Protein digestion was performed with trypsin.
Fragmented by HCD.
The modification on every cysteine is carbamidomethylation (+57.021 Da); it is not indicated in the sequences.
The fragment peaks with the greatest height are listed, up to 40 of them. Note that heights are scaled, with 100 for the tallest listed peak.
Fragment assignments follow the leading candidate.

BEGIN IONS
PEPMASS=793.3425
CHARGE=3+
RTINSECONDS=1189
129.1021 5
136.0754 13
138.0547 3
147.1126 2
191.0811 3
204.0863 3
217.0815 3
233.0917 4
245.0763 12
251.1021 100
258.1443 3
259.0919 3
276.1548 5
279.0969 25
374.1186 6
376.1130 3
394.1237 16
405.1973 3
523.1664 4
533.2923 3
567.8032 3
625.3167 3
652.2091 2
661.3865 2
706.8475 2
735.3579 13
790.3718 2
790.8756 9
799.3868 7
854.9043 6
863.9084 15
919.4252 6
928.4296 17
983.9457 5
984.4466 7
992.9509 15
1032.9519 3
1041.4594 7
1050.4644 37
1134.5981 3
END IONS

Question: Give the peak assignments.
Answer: {"y1-H2O": 129.1021, "Y immonium": 136.0754, "y1": 147.1126, "int(SE)": 217.0815, "int(DE)": 245.0763, "a2": 251.1021, "y2-H2O": 258.1443, "int(EE)": 259.0919, "y2": 276.1548, "b2": 279.0969, "int(DEE)": 374.1186, "b3-H2O": 376.1130, "b3": 394.1237, "y3": 405.1973, "b4": 523.1664, "y4": 533.2923, "y9 2+": 567.8032, "y10 2+": 625.3167, "b5": 652.2091, "y5": 661.3865, "y11 2+": 706.8475, "y12 2+": 735.3579, "y13-NH3 2+": 790.8756, "y13 2+": 799.3868, "y14-H2O 2+": 854.9043, "y14 2+": 863.9084, "y15-H2O 2+": 919.4252, "y15 2+": 928.4296, "y16-H2O 2+": 983.9457, "y16-NH3 2+": 984.4466, "y16 2+": 992.9509, "y17-H2O 2+": 1041.4594, "y17 2+": 1050.4644, "y9": 1134.5981}

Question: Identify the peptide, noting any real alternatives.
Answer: DYDEEEQGYDSEKEKKEEK (confident)

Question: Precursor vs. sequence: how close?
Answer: By calculation the m/z is 793.3433, which means an error of -1.0 ppm.